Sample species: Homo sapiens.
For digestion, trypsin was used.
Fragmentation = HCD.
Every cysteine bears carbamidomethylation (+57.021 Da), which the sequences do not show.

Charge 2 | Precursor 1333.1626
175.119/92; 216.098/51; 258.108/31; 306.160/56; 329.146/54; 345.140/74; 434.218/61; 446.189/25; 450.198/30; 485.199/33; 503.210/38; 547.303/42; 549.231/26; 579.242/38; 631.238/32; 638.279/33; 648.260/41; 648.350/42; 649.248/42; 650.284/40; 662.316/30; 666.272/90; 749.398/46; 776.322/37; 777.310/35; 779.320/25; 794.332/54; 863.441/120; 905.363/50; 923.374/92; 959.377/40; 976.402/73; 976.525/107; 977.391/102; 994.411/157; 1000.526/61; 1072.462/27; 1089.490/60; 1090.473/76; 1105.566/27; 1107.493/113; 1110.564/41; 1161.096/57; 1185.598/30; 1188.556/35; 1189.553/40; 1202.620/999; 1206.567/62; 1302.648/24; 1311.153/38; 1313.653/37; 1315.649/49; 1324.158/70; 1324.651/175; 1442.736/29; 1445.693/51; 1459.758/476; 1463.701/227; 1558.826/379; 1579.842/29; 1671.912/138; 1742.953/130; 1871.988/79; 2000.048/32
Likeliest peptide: TNETGYQEAIVKEPEINTTLQMR
Est. probability: 0.99
Formula: C113H185N31O41S | Calculated mass: 2664.3065 Da | Precursor error: +1.6 ppm | Backbone bonds with an ion: 20 of 22 | Taxon: Homo sapiens | Precursor neutral mass: 2664.311 Da | Residues the ladder does not order: T1-N2, K12-E13
Matched peaks:
175.119,y1
216.098,b2
258.108,QE internal
306.160,y2
329.146,QEA internal
345.140,b3
434.218,y3
446.189,b4
450.198,TGYQ internal
485.199,b5-H2O
503.210,b5
547.303,y4
638.279,a6
648.260,b6-H2O
648.350,y5
649.248,b6-NH3
666.272,b6
749.398,y6
776.322,b7-H2O
777.310,b7-NH3
794.332,b7
863.441,y7
905.363,b8-H2O
923.374,b8
976.402,b9-H2O
976.525,y8
977.391,b9-NH3
994.411,b9
1000.526,y17^2
1089.490,b10-H2O
1090.473,b10-NH3
1105.566,y9
1107.493,b10
1110.564,y19^2
1161.096,y20^2
1185.598,y10-NH3
1188.556,b11-H2O
1189.553,b11-H2O+i
1202.620,y10
1206.567,b11
1313.653,y11-H2O
1324.158,prec-H2O^2
1324.651,prec-NH3^2
1442.736,y12-NH3
1445.693,b13-H2O
1459.758,y12
1463.701,b13
1558.826,y13
1671.912,y14
1742.953,y15
1871.988,y16
2000.048,y17